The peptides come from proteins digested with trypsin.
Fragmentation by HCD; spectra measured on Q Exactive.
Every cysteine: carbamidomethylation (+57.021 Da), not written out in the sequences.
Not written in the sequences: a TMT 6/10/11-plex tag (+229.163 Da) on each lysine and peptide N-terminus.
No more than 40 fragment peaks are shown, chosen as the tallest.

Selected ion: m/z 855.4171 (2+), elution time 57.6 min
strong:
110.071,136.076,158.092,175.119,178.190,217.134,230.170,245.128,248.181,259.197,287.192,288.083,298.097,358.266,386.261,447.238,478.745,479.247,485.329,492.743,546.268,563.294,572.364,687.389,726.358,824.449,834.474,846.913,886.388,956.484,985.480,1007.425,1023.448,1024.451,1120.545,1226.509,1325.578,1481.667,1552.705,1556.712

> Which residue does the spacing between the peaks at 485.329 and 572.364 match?
A difference of 87.035 is observed; it matches serine (S), residue mass 87.032.

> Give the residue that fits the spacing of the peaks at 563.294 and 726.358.
The residue matching the gap of 163.064 is tyrosine (Y), residue mass 163.063.

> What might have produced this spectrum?
GVVSDHCYPFSGR
Assignment confidence: 0.99

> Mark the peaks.
110.071 = immonium H, 136.076 = immonium Y, 158.092 = y1-NH3, 175.119 = y1, 217.134 = internal PF-CO, 230.170 = cleaved tag, 245.128 = internal PF, 259.197 = a1, 287.192 = b1, 298.097 = internal HC, 358.266 = a2, 386.261 = b2, 485.329 = b3, 492.743 = b7++, 546.268 = y5-NH3, 563.294 = y5, 572.364 = b4, 687.389 = b5, 726.358 = y6, 824.449 = b6, 846.913 = p-NH3++, 886.388 = y7, 1023.448 = y8